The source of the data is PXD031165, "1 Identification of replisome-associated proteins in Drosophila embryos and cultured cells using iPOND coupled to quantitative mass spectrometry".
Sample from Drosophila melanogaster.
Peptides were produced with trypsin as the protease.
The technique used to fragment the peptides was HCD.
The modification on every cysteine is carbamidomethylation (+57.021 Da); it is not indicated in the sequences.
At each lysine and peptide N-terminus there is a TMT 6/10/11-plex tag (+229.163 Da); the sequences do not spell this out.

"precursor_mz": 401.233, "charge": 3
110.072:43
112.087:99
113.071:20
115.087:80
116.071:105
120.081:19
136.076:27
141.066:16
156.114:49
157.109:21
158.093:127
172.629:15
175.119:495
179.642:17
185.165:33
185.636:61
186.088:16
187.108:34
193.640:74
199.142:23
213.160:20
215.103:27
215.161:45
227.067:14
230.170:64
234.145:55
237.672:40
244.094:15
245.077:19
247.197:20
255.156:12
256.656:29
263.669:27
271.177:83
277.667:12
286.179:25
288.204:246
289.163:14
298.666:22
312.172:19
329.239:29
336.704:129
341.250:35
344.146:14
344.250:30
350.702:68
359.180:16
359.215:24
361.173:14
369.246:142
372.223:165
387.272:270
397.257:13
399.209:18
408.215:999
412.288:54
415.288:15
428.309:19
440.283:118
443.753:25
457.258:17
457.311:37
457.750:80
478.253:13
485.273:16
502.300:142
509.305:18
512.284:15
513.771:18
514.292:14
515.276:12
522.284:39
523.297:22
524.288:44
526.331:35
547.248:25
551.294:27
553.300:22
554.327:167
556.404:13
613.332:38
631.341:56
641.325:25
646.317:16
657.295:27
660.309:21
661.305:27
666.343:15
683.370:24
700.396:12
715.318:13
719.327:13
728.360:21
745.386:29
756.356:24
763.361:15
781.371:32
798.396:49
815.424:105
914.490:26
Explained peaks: 175.119: y1 +R, 288.204: y2 +L, 387.272: y3 +V, 502.300: y4 +D, 631.341: y5 +E, 745.386: y6 +N, 193.640: b1²⁺ +R, 457.311: b2 +A, 286.179: b3²⁺ +N, 700.396: b4 +E, 350.702: b4²⁺, 815.424: b5 +D, 408.215: b5²⁺, 914.490: b6 +V, 457.750: b6²⁺, 514.292: b7²⁺ +L, 157.109: y1-H2O, 158.093: y1-NH3, 271.177: y2-NH3, 485.273: y4-NH3, 613.332: y5-H2O, 728.360: y6-NH3, 440.283: b2-NH3, 554.327: b3-NH3, 277.667: b3-NH3²⁺, 683.370: b4-NH3, 798.396: b5-NH3, 399.209: b5-H2O²⁺, 185.165: VL-CO internal, 186.088: AN internal, 187.108: DV-CO internal, 213.160: VL internal, 215.103: DV internal, 227.067: ED-H2O internal, 244.094: NE internal, 245.077: ED internal, 344.146: EDV internal, 112.087: immonium R-NH3, 230.170: cleaved tag
First choice: RANEDVLR
Conf.: 0.99
PTMs: only the fixed ones
Chemical formula: C47[13C]4H89N16[15N]O16
Explained intensity: 65%
Bonds covered: 7 of 7
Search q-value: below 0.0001
Species: Drosophila melanogaster
Precursor neutral mass: 1200.677 Da
Stretches of unproven order: none